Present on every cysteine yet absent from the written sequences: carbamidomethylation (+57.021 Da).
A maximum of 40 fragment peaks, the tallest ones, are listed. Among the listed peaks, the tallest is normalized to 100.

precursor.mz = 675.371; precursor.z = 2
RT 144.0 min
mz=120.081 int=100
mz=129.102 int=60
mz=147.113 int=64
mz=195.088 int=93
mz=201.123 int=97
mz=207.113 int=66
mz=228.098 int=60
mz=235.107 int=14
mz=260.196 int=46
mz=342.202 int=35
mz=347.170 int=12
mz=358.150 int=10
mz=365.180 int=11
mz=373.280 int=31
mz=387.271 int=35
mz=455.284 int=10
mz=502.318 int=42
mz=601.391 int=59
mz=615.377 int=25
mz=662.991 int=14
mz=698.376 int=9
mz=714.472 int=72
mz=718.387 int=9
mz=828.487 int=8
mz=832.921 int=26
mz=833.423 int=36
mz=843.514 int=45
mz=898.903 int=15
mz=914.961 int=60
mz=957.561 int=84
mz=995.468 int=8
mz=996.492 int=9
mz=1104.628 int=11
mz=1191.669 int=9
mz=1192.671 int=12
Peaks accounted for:
y1+: 147.113
y2+: 260.196
y3+: 373.280
y4+: 502.318
y5+: 601.391
y6+: 714.472
y7+: 843.514
y8+: 957.561
y9+: 1104.628
y10+: 1191.669
y1-H2O+: 129.102
b3-H2O+: 228.098
internal SF-CO: 207.113
internal SF: 235.107
internal ELV: 342.202
internal LVEL: 455.284
imm. F: 120.081
y10+ iso1: 1192.671
Candidate: GTSFNELVELIK
Est. probability: 0.99
Monoisotopic mass: 1348.7238 Da | Matched intensity: 63% | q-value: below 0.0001 | From protein: Phosphoethanolamine N-methyltransferase 1 (pmt-1, Q23552) | Residues: 255-266 | Species: Caenorhabditis elegans | Measured neutral mass: 1348.727 Da

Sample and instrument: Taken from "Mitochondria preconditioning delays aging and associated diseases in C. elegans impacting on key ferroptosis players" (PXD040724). Sample: Caenorhabditis elegans. Sample conditions: material: whole worms; extract: tryptic digest of worm lysate. The enzyme used for digestion was trypsin. The instrument used was Q Exactive.